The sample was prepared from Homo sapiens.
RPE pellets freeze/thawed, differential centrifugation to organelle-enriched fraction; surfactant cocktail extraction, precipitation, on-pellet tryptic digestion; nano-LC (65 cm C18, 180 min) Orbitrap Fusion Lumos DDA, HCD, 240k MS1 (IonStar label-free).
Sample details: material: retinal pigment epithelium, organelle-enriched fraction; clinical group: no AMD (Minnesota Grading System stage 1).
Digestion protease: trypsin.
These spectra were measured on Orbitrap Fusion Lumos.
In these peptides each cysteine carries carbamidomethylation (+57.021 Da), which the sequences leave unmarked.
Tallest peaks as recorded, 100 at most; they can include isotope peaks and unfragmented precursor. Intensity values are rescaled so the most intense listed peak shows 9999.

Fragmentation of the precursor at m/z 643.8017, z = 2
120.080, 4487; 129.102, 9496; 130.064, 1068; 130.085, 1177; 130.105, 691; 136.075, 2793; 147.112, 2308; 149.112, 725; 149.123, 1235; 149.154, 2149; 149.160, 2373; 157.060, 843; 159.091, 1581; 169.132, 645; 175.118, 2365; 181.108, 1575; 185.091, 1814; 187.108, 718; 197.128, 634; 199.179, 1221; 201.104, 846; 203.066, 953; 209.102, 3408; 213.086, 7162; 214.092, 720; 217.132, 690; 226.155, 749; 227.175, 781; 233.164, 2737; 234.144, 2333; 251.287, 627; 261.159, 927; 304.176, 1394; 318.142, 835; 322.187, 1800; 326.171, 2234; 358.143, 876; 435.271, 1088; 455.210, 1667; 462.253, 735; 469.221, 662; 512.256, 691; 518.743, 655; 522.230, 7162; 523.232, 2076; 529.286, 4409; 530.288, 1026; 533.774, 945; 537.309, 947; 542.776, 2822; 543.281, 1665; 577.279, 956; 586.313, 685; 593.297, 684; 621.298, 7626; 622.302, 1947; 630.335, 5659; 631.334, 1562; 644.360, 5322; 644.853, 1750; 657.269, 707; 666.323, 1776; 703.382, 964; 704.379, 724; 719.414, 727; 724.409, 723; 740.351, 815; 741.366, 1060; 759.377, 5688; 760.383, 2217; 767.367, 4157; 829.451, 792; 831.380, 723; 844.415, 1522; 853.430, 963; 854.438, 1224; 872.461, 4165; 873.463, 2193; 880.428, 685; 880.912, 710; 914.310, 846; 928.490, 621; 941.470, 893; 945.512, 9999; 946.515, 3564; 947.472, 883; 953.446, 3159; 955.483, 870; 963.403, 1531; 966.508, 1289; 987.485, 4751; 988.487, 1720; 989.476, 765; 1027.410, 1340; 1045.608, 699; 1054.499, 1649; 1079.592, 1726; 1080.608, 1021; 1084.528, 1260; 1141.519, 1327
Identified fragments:
  175.118 y1 +R
  529.286 y4 +PWA
  630.335 y5 +T
  759.377 y6 +E
  872.461 y7 +L
  987.485 y8 +D
  1084.528 y9 +P
  542.776 y9++
  203.066 b2 +SD
  657.269 b6
  512.256 y4-NH3
  741.366 y6-H2O
  326.171 int(PDL)
  455.210 int(PDLE)
  159.091 imm(W)
  530.288 y4 13C
  543.281 y9++ 13C
  631.334 y5 13C
  760.383 y6 13C
  873.463 y7 13C
  988.487 y8 13C
Peptide matches: {"SDPDLETPWAR": 0.99}
Formula: C56H83N15O20
Precursor error: -3.9 ppm
Intensity explained: 26%
Protein: GATOR2 complex protein WDR59 (WDR59, Q6PJI9)
Protein positions: 711-721
Taxon: Homo sapiens
Residues the ladder does not order: S1-D2, P8-A10